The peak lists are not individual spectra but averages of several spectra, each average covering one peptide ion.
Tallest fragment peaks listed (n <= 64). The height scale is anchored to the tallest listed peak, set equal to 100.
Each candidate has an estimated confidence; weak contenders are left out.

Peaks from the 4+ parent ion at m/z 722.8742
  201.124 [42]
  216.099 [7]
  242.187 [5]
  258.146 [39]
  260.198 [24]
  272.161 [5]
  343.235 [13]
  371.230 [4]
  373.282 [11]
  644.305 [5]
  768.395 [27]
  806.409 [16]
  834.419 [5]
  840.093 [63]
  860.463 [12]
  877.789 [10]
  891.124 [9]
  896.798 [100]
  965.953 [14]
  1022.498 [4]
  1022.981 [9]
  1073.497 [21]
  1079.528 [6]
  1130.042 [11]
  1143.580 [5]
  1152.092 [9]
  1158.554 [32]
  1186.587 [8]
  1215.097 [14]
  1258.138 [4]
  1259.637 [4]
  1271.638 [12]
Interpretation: SLGITNPEEIDRYSLRQEANNDILK
Est. probability: 90%
Lower-ranked matches: none close
PTMs: none | Chemical formula: C123H202N36O44 | Intensity explained: 72% | Cleavages seen: 8 of 24 | Species: Escherichia coli | Order not shown by the fragments: S1-L2, P7-D11, R12-D22, L24-K25
Explained peaks:
  201.124 [42] b_2
  216.099 [7] internal TN
  242.187 [5] y_2-18
  258.146 [39] b_3
  260.198 [24] y_2
  272.161 [5] internal GIT
  343.235 [13] a_4
  371.230 [4] b_4
  373.282 [11] y_3
  644.305 [5] unknown
  768.395 [27] y_19(3+)
  806.409 [16] y_20(3+)
  834.419 [5] unknown
  840.093 [63] y_21(3+)
  860.463 [12] y_14(2+)
  877.789 [10] y_22(3+)
  891.124 [9] unknown
  896.798 [100] y_23(3+)
  965.953 [14] unknown
  1022.498 [4] unknown
  1022.981 [9] unknown
  1073.497 [21] unknown
  1079.528 [6] unknown
  1130.042 [11] unknown
  1143.580 [5] y_19-17(2+)
  1152.092 [9] y_19(2+)
  1158.554 [32] unknown
  1186.587 [8] unknown
  1215.097 [14] unknown
  1258.138 [4] unknown
  1259.637 [4] y_21(2+)
  1271.638 [12] unknown

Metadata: The sample was sourced from Escherichia coli. Fragmentation mode: HCD.